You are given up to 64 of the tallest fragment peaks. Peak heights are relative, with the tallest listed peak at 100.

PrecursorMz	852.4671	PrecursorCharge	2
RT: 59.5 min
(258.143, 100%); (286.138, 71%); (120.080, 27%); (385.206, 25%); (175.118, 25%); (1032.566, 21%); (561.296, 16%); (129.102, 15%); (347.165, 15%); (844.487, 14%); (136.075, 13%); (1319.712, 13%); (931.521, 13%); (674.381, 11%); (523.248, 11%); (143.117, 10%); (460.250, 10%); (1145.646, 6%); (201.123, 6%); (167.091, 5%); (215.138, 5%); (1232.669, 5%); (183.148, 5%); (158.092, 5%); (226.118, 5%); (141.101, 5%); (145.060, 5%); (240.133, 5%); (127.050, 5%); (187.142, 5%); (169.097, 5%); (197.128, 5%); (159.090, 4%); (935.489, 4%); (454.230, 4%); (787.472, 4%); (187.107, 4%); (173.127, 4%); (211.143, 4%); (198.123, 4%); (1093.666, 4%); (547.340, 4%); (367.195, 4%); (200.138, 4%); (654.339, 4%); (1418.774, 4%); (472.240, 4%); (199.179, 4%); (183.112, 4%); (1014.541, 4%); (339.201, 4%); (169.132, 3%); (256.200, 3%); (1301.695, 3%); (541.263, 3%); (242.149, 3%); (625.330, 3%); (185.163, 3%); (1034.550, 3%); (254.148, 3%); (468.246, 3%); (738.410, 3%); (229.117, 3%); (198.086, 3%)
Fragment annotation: 175.12: y1 +R, 347.17: y3 +GD, 460.25: y4 +I, 561.30: y5 +T, 674.38: y6 +L, 787.47: y7 +L, 844.49: y8 +G, 931.52: y9 +S, 1032.57: y10 +T, 1145.65: y11 +L, 1232.67: y12 +S, 1319.71: y13 +S, 1418.77: y14 +V, 286.14: b2 +[+57.0215]-DL, 385.21: b3 +V, 472.24: b4 +S, 158.09: y1-NH3, 1301.70: y13-H2O, 367.20: b3-H2O, 454.23: b4-H2O, 541.26: b5-H2O, 654.34: b6-H2O, 145.06: a1, 258.14: a2, 169.10: int(VS-H2O), 173.13: int(SL-CO), 183.11: int(SL-H2O), 187.11: int(VS), 187.14: int(LT-CO), 197.13: int(LT-H2O), 201.12: int(SL), 215.14: int(LT)
Top hit: [+57.0215]-DLVSSLTSGLLTIGDR
Estimated confidence: 0.35
Precursor neutral mass: 1702.920 Da

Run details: Experimental condition: genotype: wild type. For digestion, trypsin was used. Fragmented using HCD.